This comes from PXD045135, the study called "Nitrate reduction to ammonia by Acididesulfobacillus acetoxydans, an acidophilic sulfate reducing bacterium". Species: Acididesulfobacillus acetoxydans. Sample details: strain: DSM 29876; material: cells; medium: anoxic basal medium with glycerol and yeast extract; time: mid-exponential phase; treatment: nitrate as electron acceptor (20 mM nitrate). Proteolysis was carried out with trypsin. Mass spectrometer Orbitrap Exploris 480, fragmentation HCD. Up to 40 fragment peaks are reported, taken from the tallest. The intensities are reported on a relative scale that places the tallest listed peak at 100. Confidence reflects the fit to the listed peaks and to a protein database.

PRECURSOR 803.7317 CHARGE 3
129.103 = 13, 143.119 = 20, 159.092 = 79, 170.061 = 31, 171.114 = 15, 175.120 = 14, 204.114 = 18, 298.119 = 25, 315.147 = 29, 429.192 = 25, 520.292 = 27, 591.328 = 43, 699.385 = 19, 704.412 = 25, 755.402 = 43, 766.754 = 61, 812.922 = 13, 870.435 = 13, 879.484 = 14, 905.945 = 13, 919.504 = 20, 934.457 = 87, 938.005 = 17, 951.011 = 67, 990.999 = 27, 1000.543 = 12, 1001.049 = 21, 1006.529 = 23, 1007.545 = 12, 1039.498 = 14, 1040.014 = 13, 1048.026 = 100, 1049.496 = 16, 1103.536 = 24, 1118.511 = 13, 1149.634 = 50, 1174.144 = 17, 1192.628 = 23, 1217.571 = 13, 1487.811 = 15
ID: WQNIGADDPVVWSSQIAPFTR with a sodium ion in place of a proton (+21.982 Da); the site is not settled
Probability: 90%
Species: Acididesulfobacillus acetoxydans
Precursor neutral mass: 2408.173 Da
Fragment assignments:
1048.026: y19++
934.457: y17++
159.092: imm. W
591.328: y5+
315.147: b2+
520.292: y4+
990.999: y18++
298.119: b2-NH3+
704.412: y6+
429.192: b3+
1103.536: y20-NH3++
1006.529: y9+
1192.628: y10+
143.119: IG-CO internal
919.504: y8+
1487.811: y13+
171.114: IG internal
175.120: y1+
1039.498: y19-NH3++
905.945: y16++
812.922: y14++
1217.571: b11+
870.435: y15++